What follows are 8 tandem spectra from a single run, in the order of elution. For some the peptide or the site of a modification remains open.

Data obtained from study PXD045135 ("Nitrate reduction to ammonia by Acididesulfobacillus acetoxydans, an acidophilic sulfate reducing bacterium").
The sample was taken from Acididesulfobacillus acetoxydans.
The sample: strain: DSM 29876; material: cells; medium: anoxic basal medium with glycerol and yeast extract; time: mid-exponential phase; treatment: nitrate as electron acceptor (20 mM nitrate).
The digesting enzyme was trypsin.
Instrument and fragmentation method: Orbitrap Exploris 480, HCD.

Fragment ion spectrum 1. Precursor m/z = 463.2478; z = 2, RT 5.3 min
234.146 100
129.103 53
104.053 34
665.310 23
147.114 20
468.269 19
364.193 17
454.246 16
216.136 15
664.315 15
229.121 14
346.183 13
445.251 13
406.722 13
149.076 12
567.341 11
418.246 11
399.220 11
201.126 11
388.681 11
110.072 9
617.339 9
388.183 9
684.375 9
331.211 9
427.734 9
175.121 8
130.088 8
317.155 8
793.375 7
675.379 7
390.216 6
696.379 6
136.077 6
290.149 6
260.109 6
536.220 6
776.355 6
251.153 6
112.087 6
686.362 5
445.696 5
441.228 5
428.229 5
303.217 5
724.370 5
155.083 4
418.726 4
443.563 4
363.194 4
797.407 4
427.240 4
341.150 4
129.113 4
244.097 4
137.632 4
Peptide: AGTEVHGVR, 99%
Formula: C38H64N14O13
Calculated monoisotopic mass: 924.4777 Da
Order not fixed by the main ion series: G7-V8
Fragment annotation:
175.121	y1
331.211	y3
468.269	y4
567.341	y5
696.379	y6
399.220	y7++
427.734	y8++
390.216	y7-H2O++
418.726	y8-H2O++
341.150	b4-H2O
454.246	precursor-H2O++
110.072	Imm-H
112.087	Imm-R-NH3

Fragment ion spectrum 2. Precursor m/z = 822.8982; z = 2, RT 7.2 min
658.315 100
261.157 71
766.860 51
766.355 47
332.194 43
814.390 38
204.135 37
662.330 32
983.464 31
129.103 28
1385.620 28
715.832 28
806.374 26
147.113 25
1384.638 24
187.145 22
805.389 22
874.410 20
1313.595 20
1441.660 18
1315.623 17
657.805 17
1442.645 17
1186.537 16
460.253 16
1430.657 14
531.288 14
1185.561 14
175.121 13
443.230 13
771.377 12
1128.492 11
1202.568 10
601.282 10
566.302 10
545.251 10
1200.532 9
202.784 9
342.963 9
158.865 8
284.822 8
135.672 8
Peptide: ITDGGGGGRPDMAQAGGK, 99%
Formula: C65H109N23O25S
Calculated monoisotopic mass: 1643.7686 Da
Order not fixed by the main ion series: G4-R9, P10-D11
Fragment annotation:
147.113	y1
204.135	y2
261.157	y3
332.194	y4
460.253	y5
531.288	y6
662.330	y7
874.410	y9
1315.623	y15
658.315	y15++
1430.657	y16
715.832	y16++
766.355	y17++
771.377	b9
983.464	b11
1313.595	b14
1384.638	b15
1441.660	b16
129.103	y1-H2O
443.230	y5-NH3
187.145	a2
814.390	precursor-NH3++
766.860	y17++ 13C

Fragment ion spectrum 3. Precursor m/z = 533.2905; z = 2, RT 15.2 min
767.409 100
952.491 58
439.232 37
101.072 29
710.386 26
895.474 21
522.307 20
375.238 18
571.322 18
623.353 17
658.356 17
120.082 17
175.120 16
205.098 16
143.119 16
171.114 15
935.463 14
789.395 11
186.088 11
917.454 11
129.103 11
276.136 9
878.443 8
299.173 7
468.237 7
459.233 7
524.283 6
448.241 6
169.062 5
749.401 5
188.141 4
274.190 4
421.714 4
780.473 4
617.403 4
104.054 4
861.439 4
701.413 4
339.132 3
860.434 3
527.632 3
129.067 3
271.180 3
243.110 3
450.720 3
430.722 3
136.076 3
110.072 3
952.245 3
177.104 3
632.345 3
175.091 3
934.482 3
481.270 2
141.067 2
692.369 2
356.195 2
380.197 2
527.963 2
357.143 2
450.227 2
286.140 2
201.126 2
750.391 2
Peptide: LGQGSTFTVR, 99%
Formula: C46H76N14O15
Calculated monoisotopic mass: 1064.5615 Da
Order not fixed by the main ion series: none
Fragment annotation:
175.120	y1
274.190	y2
375.238	y3
522.307	y4
623.353	y5
710.386	y6
767.409	y7
895.474	y8
448.241	y8++
952.491	y9
171.114	b2
299.173	b3
356.195	b4
749.401	y7-H2O
878.443	y8-NH3
439.232	y8-H2O++
934.482	y9-H2O
935.463	y9-NH3
468.237	y9-NH3++
143.119	a2
271.180	a3
524.283	precursor-H2O++
186.088	int GQ
201.126	int TV
243.110	int GQG
101.072	Imm-Q
120.082	Imm-F
Probably mixed in: FGAMSPAVER/2 at m/z 532.77, with b2 205.098, b3 276.136, y5 571.322, y6 658.356, y7 789.395, y8 860.434, y9 917.454

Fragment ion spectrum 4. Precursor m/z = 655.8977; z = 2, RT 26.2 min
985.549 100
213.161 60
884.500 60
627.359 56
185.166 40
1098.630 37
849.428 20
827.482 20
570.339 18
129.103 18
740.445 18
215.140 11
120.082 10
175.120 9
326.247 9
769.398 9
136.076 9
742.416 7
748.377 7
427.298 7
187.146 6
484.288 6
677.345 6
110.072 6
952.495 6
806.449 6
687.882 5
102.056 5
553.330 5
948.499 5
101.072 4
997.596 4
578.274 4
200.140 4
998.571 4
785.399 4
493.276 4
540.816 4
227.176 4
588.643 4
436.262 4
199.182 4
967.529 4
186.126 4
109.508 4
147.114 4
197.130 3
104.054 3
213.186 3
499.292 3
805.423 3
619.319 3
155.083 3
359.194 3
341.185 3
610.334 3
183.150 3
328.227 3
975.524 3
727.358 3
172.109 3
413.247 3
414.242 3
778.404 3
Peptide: VLITGSLGPNALR, 99%
Formula: C58H103N17O17
Calculated monoisotopic mass: 1309.7718 Da
Order not fixed by the main ion series: V1-L2, P9-L12
Fragment annotation:
175.120	y1
570.339	y5
627.359	y6
740.445	y7
827.482	y8
414.242	y8++
884.500	y9
985.549	y10
493.276	y10++
1098.630	y11
213.161	b2
326.247	b3
427.298	b4
610.334	y6-NH3
967.529	y10-H2O
540.816	y11-H2O++
185.166	a2
155.083	int GP
187.146	int IT-CO
197.130	int IT-H2O
199.182	int LI-CO
215.140	int IT
227.176	int LI
328.227	int LIT
359.194	int ITGS

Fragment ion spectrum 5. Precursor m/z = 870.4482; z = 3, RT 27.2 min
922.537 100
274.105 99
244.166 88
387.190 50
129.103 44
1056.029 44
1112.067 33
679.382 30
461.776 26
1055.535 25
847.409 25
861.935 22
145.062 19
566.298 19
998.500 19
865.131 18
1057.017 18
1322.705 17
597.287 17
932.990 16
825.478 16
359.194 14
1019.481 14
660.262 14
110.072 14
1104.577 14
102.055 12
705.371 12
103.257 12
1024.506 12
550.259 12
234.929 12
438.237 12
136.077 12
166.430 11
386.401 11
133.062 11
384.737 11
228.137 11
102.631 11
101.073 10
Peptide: SGEILNMNNWKGTNQPGPSVQIPK, 90%
Formula: C113H181N33O36S
Calculated monoisotopic mass: 2608.3068 Da
Order not fixed by the main ion series: S1-G2, N8-K11, G12-Q15, P18-I22, P23-K24
Fragment annotation:
244.166	y2
384.737	y7++
825.478	y8
922.537	y9
461.776	y9++
1322.705	y13
932.990	y17++
998.500	y18++
1055.535	y19++
1112.067	y20++
145.062	b2
274.105	b3
387.190	b4
129.103	y1-H2O
597.287	b6-NH3
359.194	a4
228.137	int LN
438.237	int PGPSV
566.298	int PGPSVQ
101.073	Imm-Q
102.055	Imm-E
1056.029	y19++ 13C

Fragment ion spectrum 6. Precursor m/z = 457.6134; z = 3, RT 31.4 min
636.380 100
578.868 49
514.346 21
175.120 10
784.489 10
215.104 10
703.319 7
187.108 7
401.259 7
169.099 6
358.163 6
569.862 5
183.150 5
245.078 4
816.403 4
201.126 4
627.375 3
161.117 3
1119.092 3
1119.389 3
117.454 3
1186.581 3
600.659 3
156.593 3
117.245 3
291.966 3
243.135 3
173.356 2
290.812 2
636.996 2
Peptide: VDELIFLRPIR, 99%
Formula: C64H107N17O16
Calculated monoisotopic mass: 1369.8082 Da
Order not fixed by the main ion series: F6-I10
Fragment annotation:
175.120	y1
401.259	y6++
514.346	y8++
578.868	y9++
636.380	y10++
215.104	b2
784.489	y6-NH3
569.862	y9-H2O++
627.375	y10-H2O++
187.108	a2
243.135	int EL
245.078	int DE
358.163	int DEL

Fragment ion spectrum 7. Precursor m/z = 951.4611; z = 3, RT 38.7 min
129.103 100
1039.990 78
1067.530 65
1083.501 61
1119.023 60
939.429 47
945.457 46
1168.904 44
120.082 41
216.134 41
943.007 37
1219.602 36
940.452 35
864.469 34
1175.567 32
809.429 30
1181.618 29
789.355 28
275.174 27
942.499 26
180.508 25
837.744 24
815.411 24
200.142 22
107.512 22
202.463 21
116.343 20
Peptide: EASKSIASPGESYFSMIKGMDDVFAGK, 90%
Formula: C125H194N30O42S2
Calculated monoisotopic mass: 2851.3408 Da
Order not fixed by the main ion series: E1-S5, P9-I17, G19-F24, A25-K27
Fragment annotation:
275.174	y3
939.429	y9
1067.530	y10
1039.990	y19++
1083.501	y20++
1119.023	y21++
1175.567	y22++
129.103	y1-H2O
945.457	precursor-H2O+++
216.134	int SK
120.082	Imm-F

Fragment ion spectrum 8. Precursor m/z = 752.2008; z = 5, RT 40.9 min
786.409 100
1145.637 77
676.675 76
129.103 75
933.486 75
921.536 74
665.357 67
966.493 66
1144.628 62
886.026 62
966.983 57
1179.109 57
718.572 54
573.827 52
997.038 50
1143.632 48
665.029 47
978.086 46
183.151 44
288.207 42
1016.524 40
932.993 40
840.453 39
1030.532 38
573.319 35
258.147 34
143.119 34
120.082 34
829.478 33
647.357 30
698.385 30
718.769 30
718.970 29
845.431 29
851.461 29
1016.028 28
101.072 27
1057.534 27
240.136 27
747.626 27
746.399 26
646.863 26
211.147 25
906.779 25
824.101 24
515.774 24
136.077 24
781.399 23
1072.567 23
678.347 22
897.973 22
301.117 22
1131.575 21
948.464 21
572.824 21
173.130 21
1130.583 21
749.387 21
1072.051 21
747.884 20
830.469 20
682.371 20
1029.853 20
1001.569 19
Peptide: SGIGPVTRFDVSALPTQVAGEVKDFQPENWLDRK, 60%
Fragment annotation:
966.493	y16++
1016.028	y17++
1130.583	y19++
1179.109	y20++
786.409	y20+++
824.101	y21+++
258.147	b3
1030.532	b10
515.774	b10++
129.103	y1-H2O
240.136	b3-H2O
101.072	Imm-Q
120.082	Imm-F
1016.524	y17++ 13C